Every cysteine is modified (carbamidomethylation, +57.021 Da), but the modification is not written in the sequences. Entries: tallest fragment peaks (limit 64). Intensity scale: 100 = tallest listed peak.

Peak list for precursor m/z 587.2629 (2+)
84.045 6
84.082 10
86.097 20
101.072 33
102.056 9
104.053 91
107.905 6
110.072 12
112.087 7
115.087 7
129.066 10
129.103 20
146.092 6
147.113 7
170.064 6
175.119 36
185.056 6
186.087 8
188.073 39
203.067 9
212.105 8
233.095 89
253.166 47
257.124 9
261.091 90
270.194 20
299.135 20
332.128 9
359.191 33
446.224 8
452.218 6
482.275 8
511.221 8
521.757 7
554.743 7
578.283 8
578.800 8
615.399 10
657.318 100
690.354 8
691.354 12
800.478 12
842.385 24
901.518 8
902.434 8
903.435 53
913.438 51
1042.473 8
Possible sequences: {"MEAGQPNSPDK": 0.99}
Chemical formula: C47H76N14O19S
Mass error: -1.7 ppm
Share of listed intensity explained: 60%
Backbone bonds with an ion: 7 of 10
From protein: Ribosomal protein S1 family protein (MXAN_3559, Q1D6H1)
Position in protein: 300-310
Peak labels:
657.318: y6
104.053: imm(M)
261.091: b2
233.095: a2
913.438: y9
101.072: imm(Q)
359.191: y3
129.103: y1-H2O
299.135: internal PNS
84.082: imm(K-NH3)
129.066: internal AG
257.124: internal AGQ
102.056: imm(E)
332.128: b3
186.087: internal GQ
1042.473: y10
446.224: y4
212.105: internal PN
147.113: y1
84.045: imm(E-H2O)

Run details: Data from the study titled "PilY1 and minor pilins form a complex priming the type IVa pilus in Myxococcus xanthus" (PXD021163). Origin (species): Myxococcus xanthus DK 1622. Recorded for this sample: strain: DK1622 derivative. enzyme=trypsin. Instrument of acquisition: Q Exactive.